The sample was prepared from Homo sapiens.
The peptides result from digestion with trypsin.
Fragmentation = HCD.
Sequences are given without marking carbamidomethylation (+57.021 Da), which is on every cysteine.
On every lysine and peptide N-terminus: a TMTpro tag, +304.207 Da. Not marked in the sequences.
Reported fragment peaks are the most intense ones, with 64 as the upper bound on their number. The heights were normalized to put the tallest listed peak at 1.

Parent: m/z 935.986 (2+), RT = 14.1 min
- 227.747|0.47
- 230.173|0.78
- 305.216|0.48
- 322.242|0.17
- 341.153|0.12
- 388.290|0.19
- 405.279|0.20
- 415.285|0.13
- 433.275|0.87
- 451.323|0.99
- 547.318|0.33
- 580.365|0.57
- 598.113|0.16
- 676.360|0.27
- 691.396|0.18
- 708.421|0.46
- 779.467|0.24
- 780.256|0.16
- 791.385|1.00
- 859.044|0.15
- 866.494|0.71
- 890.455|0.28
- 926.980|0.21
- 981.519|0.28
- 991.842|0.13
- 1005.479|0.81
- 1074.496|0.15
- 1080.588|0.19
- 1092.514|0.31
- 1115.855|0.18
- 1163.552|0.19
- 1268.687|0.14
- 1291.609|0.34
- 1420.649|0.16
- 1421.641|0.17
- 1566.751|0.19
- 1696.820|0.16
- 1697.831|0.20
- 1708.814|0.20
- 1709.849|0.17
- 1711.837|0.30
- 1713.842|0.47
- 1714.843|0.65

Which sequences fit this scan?
QNEDVDSAQEK (confident, 99%)

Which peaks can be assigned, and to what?
y1 (451.323); y2 (580.365); y3 (708.421); y4 (779.467); y5 (866.494); y6 (981.519); y7 (1080.588); b1 (433.275); b2 (547.318); b3 (676.360); b4 (791.385); b5 (890.455); b6 (1005.479); b7 (1092.514); b8 (1163.552); b9 (1291.609); b10 (1420.649); y3-NH3 (691.396); b7-H2O (1074.496); a1 (405.279); prec-H2O(2+) (926.980); intact tag (305.216); b10+i (1421.641)